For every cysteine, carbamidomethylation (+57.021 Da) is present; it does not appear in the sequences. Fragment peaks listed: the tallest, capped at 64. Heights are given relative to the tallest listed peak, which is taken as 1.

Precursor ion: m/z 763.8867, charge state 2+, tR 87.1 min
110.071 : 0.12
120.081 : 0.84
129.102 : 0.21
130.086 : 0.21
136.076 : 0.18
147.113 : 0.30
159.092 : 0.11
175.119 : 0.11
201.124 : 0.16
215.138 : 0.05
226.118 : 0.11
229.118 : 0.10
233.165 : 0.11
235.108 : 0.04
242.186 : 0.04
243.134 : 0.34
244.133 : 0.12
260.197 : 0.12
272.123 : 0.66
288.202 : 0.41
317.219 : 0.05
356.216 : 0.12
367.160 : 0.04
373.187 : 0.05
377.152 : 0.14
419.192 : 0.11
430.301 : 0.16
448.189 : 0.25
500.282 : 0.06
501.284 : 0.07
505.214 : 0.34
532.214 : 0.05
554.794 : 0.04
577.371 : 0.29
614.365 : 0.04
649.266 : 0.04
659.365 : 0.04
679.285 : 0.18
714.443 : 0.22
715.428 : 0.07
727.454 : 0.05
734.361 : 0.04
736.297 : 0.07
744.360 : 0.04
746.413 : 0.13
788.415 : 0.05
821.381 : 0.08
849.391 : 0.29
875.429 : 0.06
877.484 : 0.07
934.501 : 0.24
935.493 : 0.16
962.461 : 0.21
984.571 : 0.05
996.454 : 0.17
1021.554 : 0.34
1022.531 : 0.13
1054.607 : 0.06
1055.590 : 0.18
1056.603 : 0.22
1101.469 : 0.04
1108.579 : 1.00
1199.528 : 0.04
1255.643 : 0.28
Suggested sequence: [Carbamyl]-DLFSSGYHFGLIK, 80%
Neutral mass: 1525.759 Da
Interpreted peaks: 110.071 immonium H | 120.081 immonium F | 129.102 y(1)-H2O+ | 130.086 y(1)-NH3+ | 136.076 immonium Y | 147.113 y(1)+ | 235.108 internal FS | 242.186 y(2)-H2O+ | 244.133 a(2)+ | 260.197 y(2)+ | 272.123 b(2)+ | 419.192 b(3)+ | 430.301 y(4)+ | 554.794 y(10)++ | 577.371 y(5)+ | 877.484 y(7)+ | 1021.554 y(9)+ | 1108.579 y(10)+ | 1255.643 y(11)+

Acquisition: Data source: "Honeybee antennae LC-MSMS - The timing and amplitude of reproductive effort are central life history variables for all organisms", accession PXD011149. Sample from Apis mellifera. Nurse bee antennae homogenized in liquid nitrogen, urea/thiourea/CHAPS lysis, trypsin digestion, high pH reversed-phase fractionation into 7 fractions; nano-LC-MS/MS on Q Exactive HF with EASY-nLC 1200; label-free quantification in PEAKS. Cleavage enzyme: trypsin.